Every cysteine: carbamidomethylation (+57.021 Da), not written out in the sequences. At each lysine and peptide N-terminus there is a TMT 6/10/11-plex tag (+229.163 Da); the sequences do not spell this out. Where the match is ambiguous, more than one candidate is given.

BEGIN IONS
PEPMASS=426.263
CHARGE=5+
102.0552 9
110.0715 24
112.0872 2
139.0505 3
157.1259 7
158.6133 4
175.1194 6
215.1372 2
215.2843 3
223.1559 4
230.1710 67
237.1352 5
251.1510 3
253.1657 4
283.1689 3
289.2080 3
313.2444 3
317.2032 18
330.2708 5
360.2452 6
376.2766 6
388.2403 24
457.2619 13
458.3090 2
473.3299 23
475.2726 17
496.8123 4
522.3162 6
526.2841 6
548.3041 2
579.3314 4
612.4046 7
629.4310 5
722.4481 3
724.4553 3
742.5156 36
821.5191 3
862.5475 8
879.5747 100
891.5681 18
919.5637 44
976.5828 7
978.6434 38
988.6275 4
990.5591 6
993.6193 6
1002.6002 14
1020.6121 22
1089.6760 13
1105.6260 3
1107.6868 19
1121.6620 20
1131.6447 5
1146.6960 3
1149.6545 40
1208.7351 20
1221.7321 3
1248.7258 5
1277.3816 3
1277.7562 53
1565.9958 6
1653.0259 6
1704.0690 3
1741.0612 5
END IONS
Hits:
* SASSKTEVHIRPK [confident]
Mods: only the fixed ones; Calculated mass: 2126.2780 Da; Explained intensity: 79%; Bond coverage: 12 of 12; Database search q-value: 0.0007; Protein: Cytosol aminopeptidase (LAP3, P28838); Protein positions: 225-237; Protein's organism: Homo sapiens; Measured neutral mass: 2126.279 Da
Identified fragments:
m/z 102.06: Imm-E
m/z 110.07: Imm-H
m/z 112.09: Imm-R-NH3
m/z 223.16: int(HI-CO)
m/z 230.17: whole tag
m/z 237.14: int(VH)
m/z 251.15: int(HI)
m/z 289.21: a1
m/z 317.20: b1
m/z 360.25: a2
m/z 376.28: y1
m/z 388.24: b2
m/z 457.26: b3-H2O
m/z 473.33: y2
m/z 475.27: b3
m/z 612.40: y3-NH3
m/z 629.43: y3
m/z 742.52: y4
m/z 862.55: y5-NH3
m/z 879.57: y5
m/z 891.57: a5
m/z 919.56: b5
m/z 978.64: y6
m/z 1002.60: b6-H2O
m/z 1020.61: b6
m/z 1089.68: y7-H2O
m/z 1107.69: y7
m/z 1121.66: a7
m/z 1131.64: b7-H2O
m/z 1149.65: b7
m/z 1208.74: y8
m/z 1248.73: b8
m/z 1566.00: y9
m/z 1653.03: y10

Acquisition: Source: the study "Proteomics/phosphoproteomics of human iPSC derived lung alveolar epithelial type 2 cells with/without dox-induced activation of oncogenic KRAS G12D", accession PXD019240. Sample species: Homo sapiens. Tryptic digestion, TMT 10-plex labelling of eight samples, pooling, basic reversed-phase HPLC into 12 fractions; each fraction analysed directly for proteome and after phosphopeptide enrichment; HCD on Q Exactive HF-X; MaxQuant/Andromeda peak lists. The sample: strain: iPSC line with NKX2-1 GFP and SFTPC tdTomato reporters; material: iPSC-derived alveolar epithelial type 2 cells; genotype: doxycycline-inducible KRAS G12D in AAVS1; extract: whole proteome; tmt mix: doxycycline vs vehicle. Digestion of the proteins employed trypsin. Measurements were performed with Q Exactive HF-X as the instrument. Processing: isotope clusters collapsed and converted to charge 1; other peaks left as measured.